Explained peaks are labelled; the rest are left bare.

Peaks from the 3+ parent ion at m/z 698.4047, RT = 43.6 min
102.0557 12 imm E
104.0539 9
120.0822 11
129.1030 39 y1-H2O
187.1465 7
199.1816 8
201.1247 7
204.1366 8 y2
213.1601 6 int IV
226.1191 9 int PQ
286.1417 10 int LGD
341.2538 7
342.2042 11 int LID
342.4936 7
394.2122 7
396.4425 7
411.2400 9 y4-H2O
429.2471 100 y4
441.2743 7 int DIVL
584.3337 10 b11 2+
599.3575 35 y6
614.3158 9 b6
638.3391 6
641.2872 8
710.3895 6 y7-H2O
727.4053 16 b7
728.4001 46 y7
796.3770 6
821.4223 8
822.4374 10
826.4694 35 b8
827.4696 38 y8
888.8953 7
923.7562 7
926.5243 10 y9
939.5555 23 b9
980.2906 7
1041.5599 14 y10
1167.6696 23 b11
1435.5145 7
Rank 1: AKELGDIVLIDVVEGIPQGK - firm, 99%
Chemical formula: C94H161N23O30
Precursor mass error: +6.8 ppm
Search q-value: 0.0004
Observed mass: 2092.192 Da

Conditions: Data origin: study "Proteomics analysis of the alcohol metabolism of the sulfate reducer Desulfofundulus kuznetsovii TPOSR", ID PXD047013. Sample from Desulfofundulus sp. TPOSR. Sample details: strain: TPOSR (DSM 110707); genome: GCF_011393055.1; material: cells; treatment: methanol (20 mM) as electron donor; time: mid-exponential phase. Proteins were cut into peptides with trypsin. Which instrument and fragmentation? Orbitrap Exploris 480 and HCD.